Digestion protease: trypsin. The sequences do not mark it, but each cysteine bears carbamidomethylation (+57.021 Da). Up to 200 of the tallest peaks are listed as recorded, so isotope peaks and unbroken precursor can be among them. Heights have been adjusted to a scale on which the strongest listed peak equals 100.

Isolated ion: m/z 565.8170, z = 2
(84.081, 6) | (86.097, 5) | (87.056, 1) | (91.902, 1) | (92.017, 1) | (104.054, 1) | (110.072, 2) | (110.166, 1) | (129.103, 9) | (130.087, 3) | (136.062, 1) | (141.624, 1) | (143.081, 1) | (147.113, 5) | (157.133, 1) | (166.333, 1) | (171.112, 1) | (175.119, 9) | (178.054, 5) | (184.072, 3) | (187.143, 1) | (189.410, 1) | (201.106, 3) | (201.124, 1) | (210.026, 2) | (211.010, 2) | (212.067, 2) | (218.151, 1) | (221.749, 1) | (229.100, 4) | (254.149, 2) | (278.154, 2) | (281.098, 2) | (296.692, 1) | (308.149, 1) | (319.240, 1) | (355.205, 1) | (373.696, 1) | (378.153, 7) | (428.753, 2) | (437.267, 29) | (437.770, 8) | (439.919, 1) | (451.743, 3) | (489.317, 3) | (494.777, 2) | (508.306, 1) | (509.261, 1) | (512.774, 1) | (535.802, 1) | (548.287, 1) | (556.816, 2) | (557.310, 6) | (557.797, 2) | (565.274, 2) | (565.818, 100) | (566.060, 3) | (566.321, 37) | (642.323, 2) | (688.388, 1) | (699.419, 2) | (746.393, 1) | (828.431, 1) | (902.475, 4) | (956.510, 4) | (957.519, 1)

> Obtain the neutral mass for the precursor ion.
1129.619 Da, obtained as 2 × (m/z − 1.00728).

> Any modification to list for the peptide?
The answer is no.

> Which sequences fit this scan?
AADIRDVSKR (fairly confident, 90%)

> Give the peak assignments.
84.081 K-NH3 immonium
86.097 L/I immonium
143.081 b2
175.119 y1
428.753 y7-NH3^2
437.267 y7^2
437.770 y7^2 13C
489.317 y4
494.777 y8^2
556.816 parent-H2O^2
557.310 parent-NH3^2
565.818 parent^2
566.321 parent^2 13C
642.323 b6
828.431 b8
956.510 b9
957.519 b9 13C

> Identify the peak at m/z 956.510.
Identity of m/z 956.510: b9 - the first 9 residues (AADIRDVSK), charge 1+.